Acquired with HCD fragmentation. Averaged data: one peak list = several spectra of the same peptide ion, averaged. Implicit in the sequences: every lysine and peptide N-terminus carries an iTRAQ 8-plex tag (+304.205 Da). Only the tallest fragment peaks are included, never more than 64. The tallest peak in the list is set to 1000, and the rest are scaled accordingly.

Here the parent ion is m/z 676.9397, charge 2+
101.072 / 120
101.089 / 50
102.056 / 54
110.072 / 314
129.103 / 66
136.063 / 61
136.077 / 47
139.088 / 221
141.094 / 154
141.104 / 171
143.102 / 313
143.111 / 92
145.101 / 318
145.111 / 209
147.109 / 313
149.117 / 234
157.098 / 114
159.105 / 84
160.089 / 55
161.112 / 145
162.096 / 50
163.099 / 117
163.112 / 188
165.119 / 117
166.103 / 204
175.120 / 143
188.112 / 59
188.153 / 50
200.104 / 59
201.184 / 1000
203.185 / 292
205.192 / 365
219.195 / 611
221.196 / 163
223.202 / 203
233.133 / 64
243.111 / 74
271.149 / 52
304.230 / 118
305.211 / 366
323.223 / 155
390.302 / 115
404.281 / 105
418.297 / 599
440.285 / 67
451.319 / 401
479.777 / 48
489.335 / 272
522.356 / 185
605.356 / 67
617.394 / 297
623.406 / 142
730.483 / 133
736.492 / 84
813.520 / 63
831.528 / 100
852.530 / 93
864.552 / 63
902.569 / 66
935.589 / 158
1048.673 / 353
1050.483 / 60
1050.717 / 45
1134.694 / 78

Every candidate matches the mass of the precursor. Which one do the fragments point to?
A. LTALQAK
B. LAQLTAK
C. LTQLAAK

Final answer: B, LAQLTAK. Matched fragment ions of the b and y series: 6 for A, 12 for B and 6 for C.

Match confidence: 0.99
Fragment annotation: 101.072 is imm. Q, 305.211 is whole tag, 390.302 is a1, 418.297 is b1, 451.319 is y1, 489.335 is b2, 522.356 is y2, 617.394 is b3, 623.406 is y3, 730.483 is b4, 736.492 is y4, 813.520 is b5-H2O, 831.528 is b5, 864.552 is y5, 902.569 is b6, 935.589 is y6